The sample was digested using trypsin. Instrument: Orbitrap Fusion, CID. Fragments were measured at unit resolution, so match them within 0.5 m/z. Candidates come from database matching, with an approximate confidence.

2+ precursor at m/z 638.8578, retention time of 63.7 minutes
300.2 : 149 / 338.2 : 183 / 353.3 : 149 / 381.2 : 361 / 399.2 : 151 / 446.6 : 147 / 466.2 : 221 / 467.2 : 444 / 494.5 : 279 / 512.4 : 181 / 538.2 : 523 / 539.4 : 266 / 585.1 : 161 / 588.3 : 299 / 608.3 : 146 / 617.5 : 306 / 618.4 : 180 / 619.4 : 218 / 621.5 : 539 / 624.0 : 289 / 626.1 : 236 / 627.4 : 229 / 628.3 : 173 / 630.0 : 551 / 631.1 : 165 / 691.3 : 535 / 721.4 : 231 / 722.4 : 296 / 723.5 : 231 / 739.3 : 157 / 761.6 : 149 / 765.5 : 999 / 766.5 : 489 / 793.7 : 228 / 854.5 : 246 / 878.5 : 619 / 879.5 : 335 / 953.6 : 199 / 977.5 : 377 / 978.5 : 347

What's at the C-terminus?
R = arginine.

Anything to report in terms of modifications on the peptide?
The answer is no.

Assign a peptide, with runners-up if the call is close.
{"EGIVINLAEYR": "probable"}

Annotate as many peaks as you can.
300.2 b3, 338.2 y2, 381.2 b4-18, 399.2 b4, 467.2 y3, 512.4 b5, 538.2 y4, 608.3 b6-18, 630.0 precursor-18(2+), 721.4 b7-18, 722.4 b7-17, 739.3 b7, 765.5 y6, 766.5 y6 13C, 878.5 y7, 879.5 y7 13C, 977.5 y8

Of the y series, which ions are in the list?
y2, y3, y4, y6, y7 and y8.

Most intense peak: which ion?
The m/z 765.5 peak is y6, meaning the last 6 residues (NLAEYR), charge 1+.

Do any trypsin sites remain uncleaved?
No missed sites.